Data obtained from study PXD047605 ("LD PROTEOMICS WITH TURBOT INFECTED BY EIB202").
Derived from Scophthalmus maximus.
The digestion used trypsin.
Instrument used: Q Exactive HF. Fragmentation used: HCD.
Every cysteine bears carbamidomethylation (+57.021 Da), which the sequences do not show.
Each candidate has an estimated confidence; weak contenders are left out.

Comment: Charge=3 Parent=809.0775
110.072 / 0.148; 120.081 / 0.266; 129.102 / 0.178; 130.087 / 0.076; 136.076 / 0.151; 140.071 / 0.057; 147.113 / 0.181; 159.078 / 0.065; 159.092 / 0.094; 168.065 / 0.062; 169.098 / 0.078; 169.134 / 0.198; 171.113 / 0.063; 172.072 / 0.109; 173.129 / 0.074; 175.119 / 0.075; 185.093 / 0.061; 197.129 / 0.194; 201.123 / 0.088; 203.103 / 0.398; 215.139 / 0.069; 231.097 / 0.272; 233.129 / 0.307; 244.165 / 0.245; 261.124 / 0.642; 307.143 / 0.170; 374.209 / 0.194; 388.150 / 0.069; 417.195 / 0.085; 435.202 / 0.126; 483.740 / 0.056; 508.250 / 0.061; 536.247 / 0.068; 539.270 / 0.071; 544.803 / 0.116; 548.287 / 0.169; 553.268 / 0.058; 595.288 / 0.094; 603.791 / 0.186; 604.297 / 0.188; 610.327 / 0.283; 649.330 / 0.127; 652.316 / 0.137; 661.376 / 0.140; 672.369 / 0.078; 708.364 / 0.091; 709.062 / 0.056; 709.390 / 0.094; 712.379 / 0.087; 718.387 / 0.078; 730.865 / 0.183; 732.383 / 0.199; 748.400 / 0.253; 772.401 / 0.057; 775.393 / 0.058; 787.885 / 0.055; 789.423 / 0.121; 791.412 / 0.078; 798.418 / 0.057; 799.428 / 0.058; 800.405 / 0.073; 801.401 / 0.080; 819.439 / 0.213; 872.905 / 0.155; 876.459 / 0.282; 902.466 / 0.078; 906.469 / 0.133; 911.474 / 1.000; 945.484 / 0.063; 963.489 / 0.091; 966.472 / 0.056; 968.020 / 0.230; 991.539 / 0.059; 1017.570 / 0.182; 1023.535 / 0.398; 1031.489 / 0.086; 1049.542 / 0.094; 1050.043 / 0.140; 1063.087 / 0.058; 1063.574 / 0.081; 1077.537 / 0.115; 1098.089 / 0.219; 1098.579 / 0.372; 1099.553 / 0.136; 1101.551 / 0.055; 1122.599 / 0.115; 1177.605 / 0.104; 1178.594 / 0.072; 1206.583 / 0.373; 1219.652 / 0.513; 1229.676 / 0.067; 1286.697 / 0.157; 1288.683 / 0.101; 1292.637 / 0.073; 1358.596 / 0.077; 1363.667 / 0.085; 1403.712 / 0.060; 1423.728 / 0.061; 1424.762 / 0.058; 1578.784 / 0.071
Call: TPLHEAVASGNEPVFSQLLQCK
Certainty: 98%
Share of listed intensity explained: 39%; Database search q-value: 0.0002
Fragment annotation:
* 110.07 = immonium H
* 120.08 = immonium F
* 129.10 = y1-H2O
* 130.09 = y1-NH3
* 147.11 = y1
* 171.11 = a2
* 307.14 = y2
* 388.15 = int SGNE
* 417.20 = y3-H2O
* 435.20 = y3
* 539.27 = b11^2
* 548.29 = y4
* 603.79 = b12^2
* 604.30 = b12^2 isotope
* 610.33 = y10^2
* 649.33 = b6
* 652.32 = b13^2
* 661.38 = y5
* 672.37 = int PVFSQL
* 748.40 = b7
* 772.40 = y6-NH3
* 775.39 = b15^2
* 789.42 = y6
* 819.44 = b8
* 876.46 = y7
* 906.47 = b9
* 945.48 = b10-H2O
* 963.49 = b10
* 1023.54 = y8
* 1049.54 = a11
* 1077.54 = b11
* 1122.60 = y9
* 1206.58 = b12
* 1219.65 = y10